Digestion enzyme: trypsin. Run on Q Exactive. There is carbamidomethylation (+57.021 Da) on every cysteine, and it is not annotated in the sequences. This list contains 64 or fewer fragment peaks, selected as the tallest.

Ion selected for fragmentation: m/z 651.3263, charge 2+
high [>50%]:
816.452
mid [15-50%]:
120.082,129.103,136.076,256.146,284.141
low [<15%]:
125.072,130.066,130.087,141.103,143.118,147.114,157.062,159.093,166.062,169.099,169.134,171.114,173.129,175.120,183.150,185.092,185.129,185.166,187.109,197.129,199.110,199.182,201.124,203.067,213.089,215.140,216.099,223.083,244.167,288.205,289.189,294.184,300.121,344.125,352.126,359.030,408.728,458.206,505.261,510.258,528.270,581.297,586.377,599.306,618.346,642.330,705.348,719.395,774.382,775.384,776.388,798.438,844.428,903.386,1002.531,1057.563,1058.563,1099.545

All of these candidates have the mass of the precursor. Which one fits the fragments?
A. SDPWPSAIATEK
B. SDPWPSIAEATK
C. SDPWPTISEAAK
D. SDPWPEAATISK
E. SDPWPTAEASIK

C, i.e. SDPWPTISEAAK. Matched ions (b and y): 7 for A, 7 for B, 10 for C, 7 for D and 8 for E.

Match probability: 99%
Marked peaks: 129.103 [y1-H2O]; 130.087 [y1-NH3]; 147.114 [y1]; 159.093 [imm. W]; 201.124 [y2-NH3]; 203.067 [b2]; 289.189 [y3]; 300.121 [b3]; 408.728 [y8^2]; 505.261 [y5]; 528.270 [internal PTISE]; 599.306 [internal PTISEA]; 618.346 [y6]; 719.395 [y7]; 798.438 [y8-H2O]; 816.452 [y8]; 1002.531 [y9]